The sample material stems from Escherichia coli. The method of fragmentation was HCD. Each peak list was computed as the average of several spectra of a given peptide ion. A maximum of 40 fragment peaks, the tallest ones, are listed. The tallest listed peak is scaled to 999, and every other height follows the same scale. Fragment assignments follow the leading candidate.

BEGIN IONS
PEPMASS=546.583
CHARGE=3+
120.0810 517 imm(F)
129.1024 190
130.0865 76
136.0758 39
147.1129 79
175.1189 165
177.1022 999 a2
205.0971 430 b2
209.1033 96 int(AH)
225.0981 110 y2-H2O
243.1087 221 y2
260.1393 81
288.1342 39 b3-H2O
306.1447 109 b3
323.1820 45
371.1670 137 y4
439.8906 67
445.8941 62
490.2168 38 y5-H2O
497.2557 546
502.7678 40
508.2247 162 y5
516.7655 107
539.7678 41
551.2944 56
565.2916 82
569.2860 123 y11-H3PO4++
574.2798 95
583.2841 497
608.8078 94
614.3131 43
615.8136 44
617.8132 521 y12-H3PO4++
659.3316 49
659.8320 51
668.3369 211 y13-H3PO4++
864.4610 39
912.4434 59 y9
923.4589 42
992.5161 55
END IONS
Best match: GFTPS(ph)RPGHLHGAHS, high, 99%
Modifications: phosphorylation on S5; Calculated mass: 1636.7260 Da; Protein: D-amino acid dehydrogenase (dadA, P0A6J5); Taxon: Escherichia coli